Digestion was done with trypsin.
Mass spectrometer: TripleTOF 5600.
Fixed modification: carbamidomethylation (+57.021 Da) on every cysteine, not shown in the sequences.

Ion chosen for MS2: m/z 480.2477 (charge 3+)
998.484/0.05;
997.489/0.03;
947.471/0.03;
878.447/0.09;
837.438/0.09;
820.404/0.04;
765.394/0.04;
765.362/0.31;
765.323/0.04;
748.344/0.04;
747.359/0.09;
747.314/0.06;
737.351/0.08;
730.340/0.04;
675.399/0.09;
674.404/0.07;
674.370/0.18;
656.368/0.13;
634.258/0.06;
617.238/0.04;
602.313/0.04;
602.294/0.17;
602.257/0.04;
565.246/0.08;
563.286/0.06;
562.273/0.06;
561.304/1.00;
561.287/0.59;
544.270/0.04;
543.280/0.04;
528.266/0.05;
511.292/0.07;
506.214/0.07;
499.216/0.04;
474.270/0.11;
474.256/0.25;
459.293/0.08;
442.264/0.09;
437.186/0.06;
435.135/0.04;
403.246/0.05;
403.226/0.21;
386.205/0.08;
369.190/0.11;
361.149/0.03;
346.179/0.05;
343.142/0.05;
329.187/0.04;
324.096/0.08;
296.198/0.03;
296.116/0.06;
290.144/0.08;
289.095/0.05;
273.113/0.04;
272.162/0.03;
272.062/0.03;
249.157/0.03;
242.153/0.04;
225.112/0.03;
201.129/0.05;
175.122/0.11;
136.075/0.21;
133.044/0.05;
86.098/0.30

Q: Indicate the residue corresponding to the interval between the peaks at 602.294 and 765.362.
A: The observed gap, 163.068, agrees with the residue mass of tyrosine (Y), 163.063.

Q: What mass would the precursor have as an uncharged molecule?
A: Multiplying (m/z − 1.00728) by 3 gives a neutral mass of 1437.721 Da.

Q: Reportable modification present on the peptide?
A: Nope.

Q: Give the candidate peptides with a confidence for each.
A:
1. LSIQCYLSALDR | 99%

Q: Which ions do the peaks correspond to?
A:
86.098  immonium L/I
133.044  immonium C(cam)
136.075  immonium Y
175.122  y1
272.162  internal LSA
289.095  internal QC
290.144  y2
296.198  b3-H2O
329.187  y6-NH3++
386.205  y3-NH3
403.226  y3
437.186  internal CYL
442.264  b4
474.256  parent-H2O+++
474.270  y4
543.280  y5-H2O
544.270  y5-NH3
561.304  y5
565.246  internal IQCY
602.294  b5
656.368  y6-H2O
674.370  y6
747.359  b6-H2O
748.344  b6-NH3
765.362  b6
820.404  y7-NH3
837.438  y7
878.447  b7
947.471  b8-H2O
997.489  y8

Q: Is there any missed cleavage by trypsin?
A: Missed cleavages: none.